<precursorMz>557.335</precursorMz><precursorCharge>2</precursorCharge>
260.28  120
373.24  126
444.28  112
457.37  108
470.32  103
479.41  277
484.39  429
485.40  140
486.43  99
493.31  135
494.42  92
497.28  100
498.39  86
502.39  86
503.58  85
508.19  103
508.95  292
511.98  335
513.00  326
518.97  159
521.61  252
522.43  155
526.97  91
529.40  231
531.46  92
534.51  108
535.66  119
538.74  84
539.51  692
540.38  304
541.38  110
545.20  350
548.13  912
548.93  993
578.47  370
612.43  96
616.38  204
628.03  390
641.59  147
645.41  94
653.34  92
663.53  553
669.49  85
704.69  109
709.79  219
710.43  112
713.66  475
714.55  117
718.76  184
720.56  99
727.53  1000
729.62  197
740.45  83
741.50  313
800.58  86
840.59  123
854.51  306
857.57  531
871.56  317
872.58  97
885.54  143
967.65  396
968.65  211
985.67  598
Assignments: y2 +LK (260.28), y3 +I (373.24), y4 +E (502.39), y5 +N (616.38), y6 +I (729.62), y7 +Q (857.57), y8 +Q (985.67), b5 (612.43), b6 +E (741.50), b7 +I (854.51), b8 +L (967.65), y7-17 (840.59), parent-18^2 (548.13)
Top candidate: KQQINEILK
Est. probability: 0.99
Mods: none; Formula: C49H88N14O15; Calculated monoisotopic mass: 1112.6554 Da; Matched intensity: 26%; Taxon: Staphylococcus aureus

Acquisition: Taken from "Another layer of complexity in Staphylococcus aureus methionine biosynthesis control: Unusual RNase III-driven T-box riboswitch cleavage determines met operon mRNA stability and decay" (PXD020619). The sample was obtained from Staphylococcus aureus subsp. aureus str. Newman. The peptides come from proteins digested with trypsin. Fragment ions were generated by CID. Expect fragment mass errors of up to 0.5 m/z.